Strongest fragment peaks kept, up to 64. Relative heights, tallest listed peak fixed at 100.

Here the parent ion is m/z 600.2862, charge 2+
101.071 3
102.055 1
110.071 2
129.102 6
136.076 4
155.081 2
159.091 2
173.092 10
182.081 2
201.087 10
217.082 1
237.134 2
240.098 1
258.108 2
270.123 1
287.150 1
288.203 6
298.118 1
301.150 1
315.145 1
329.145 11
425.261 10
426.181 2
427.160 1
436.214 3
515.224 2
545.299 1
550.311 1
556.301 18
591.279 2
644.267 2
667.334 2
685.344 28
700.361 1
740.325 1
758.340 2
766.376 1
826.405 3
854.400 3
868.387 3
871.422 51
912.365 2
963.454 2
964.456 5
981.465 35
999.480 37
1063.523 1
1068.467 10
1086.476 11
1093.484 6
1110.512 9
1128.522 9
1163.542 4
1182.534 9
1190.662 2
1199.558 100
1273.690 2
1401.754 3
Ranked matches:
#1 AEQWEMHRL, 0.99
Modified residues: none; Theoretical neutral mass: 1198.5553 Da; Protein: Protein regulator of cytokinesis 1 (PRC1, O43663); Protein positions: 433-441
Interpreted peaks:
288.203  y2+ +RL
425.261  y3+ +H
556.301  y4+ +M
685.344  y5+ +E
871.422  y6+ +W
436.214  y6++
999.480  y7+ +Q
1128.522  y8+ +E
201.087  b2+ +AE
329.145  b3+ +Q
515.224  b4+ +W
644.267  b5+ +E
912.365  b7+ +MH
1068.467  b8+ +R
667.334  y5-H2O+
854.400  y6-NH3+
981.465  y7-H2O+
1110.512  y8-H2O+
173.092  a2+
301.150  a3+
591.279  parent-H2O++
1199.558  parent+
240.098  internal EQ-H2O
258.108  internal EQ
287.150  internal QW-CO
315.145  internal QW
101.071  Imm-Q
102.055  Imm-E
110.071  Imm-H
159.091  Imm-W

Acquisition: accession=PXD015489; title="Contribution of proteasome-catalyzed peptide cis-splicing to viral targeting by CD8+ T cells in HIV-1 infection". Species sampled: Homo sapiens. Cells lysed, HLA-I complexes immunoprecipitated with W6/32, peptides acid-eluted, RP-HPLC fractionated (odd/even pools without beta2-microglobulin), label-free LC-MS/MS on Orbitrap Fusion Lumos with de novo sequencing. Sample conditions: strain: C8166; material: T cell line cells; treatment: uninfected; extract: HLA class I-bound peptides (W6/32 immunoprecipitation). Peptides analyzed as is, no protease digest. Mass spectrometer used: Orbitrap Fusion Lumos.